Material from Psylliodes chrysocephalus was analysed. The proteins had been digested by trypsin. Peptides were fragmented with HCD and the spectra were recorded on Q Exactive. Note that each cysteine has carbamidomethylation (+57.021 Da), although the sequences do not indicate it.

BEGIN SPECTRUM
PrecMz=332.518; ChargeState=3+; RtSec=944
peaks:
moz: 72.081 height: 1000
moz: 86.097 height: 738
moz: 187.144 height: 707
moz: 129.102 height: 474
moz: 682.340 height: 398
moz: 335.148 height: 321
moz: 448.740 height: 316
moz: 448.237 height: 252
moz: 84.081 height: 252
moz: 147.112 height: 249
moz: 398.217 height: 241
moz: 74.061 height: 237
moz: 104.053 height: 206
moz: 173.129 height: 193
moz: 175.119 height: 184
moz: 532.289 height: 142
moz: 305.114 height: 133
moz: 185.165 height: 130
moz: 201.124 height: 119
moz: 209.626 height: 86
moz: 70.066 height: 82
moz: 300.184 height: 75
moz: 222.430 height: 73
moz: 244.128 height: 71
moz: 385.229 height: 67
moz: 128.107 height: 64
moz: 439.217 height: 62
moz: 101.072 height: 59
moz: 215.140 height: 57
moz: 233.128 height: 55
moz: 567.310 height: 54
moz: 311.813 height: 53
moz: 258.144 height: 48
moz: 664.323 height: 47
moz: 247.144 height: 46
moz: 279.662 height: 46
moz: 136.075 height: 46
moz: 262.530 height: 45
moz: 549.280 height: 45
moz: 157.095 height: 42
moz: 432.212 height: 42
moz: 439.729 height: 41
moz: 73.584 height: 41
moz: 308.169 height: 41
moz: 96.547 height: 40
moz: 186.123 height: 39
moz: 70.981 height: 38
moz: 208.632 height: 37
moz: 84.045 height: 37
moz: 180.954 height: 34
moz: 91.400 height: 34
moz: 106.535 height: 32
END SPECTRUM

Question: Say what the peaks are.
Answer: 147.112 = y1 +K, 74.061 = y1 2+, 439.217 = y3 +YE, 567.310 = y4 +K, 682.340 = y5 +D, 398.217 = y6 2+ +I, 448.740 = y7 2+ +T, 201.124 = b2 +VT, 129.102 = y1-H2O, 258.144 = y2-H2O, 664.323 = y5-H2O, 439.729 = y7-H2O 2+, 173.129 = a2, 187.144 = int TI-CO, 215.140 = int TI, 244.128 = int DK, 72.081 = imm. V, 84.045 = imm. E-H2O, 84.081 = imm. K-NH3, 86.097 = imm. L/I, 136.075 = imm. Y

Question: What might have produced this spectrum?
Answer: VTIDKYEK
Chance of being right: 99%

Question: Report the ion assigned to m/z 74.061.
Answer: m/z 74.061 represents y1 2+, namely the last residue (K), charge 2+.

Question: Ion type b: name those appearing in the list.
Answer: b2.

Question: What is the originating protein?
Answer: non-specific serine/threonine protein kinase (PSYICH_LOCUS4557, A0A9P0CR31), residues 2317 to 2324.